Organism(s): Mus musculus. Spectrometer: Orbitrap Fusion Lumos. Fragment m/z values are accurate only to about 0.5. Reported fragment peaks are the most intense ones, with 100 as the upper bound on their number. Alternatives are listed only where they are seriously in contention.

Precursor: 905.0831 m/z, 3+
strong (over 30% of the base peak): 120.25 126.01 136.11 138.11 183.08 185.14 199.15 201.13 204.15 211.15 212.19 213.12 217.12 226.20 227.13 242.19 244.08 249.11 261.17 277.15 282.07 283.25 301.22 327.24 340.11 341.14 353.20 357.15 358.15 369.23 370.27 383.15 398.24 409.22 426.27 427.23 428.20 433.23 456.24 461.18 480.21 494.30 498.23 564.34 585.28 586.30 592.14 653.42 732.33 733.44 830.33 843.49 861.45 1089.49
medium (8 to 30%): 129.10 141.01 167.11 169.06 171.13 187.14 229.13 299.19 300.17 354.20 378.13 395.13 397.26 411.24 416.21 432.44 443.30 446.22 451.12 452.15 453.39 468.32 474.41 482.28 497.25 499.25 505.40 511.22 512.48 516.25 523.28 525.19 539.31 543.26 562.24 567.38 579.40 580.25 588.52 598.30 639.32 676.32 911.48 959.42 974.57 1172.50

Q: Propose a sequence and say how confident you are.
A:
* LYTTDQSTFDILQDLEFSAGS[Phospho]PGK (99%)

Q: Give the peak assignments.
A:
  120.25 imm(F)
  129.10 y1-H2O
  136.11 imm(Y)
  187.14 y2-NH3
  204.15 y2
  249.11 a2
  277.15 b2
  301.22 y3
  370.27 y4-H3PO4
  378.13 b3
  427.23 y5-H3PO4
  428.20 y5-H3PO4 isotope
  451.12 y4-NH3 or a4
  468.32 y4
  498.23 y6-H3PO4
  525.19 y5
  585.28 y7-H3PO4
  732.33 y8-H3PO4
  830.33 y8
  861.45 y9-H3PO4
  959.42 y9
  974.57 y10-H3PO4
  1089.49 y11-H3PO4
  1172.50 b10

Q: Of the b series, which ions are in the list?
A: b2, b3 and b10.